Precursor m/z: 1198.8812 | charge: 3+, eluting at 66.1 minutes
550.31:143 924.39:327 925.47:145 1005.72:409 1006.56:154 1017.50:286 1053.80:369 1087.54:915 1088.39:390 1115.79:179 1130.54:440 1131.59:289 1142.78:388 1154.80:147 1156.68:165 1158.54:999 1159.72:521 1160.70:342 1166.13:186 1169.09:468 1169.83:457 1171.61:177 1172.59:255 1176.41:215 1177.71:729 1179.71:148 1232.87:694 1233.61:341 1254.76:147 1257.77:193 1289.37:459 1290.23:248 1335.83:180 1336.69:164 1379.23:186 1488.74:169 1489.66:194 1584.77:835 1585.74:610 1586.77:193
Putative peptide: YM[+15.9949]HKVINDLPSC[+71.0371]PC[+71.0371]SYPTEVAYSTADIFDR at M+1
Confidence in the match: possible
Could also be: YM[+15.9949]HKVIN[+0.9840]DLPSC[+71.0371]PC[+71.0371]SYPTEVAYSTADIFDR [unlikely]
A deamidated peptide is hard to tell from a heavier isotope of the unmodified one.
Assigned peaks for the leading candidate:
550.31 → y4
924.39 → y8
925.47 → y8+i
1005.72 → b16^2
1017.50 → b8
1053.80 → y18^2 or b17^2
1087.54 → y9
1088.39 → y9+i
1130.54 → b9
1131.59 → b9+i
1158.54 → y10
1159.72 → y10+i
1169.09 → b19^2
1232.87 → y21^2
1257.77 → y11
1289.37 → y22^2
1335.83 → b22^2
1379.23 → b23^2
1488.74 → b12
1489.66 → b12+i
1584.77 → y14

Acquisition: Species: Mus musculus. Sample details: material: purified recombinant protein (ISM1-His); genotype: recombinant His-tagged Ism1; method: LC-MS, 6220 time-of-flight. The peptides come from proteins digested with trypsin. Which fragmentation method? CID. The fragment scans are low resolution (about ±0.5 m/z).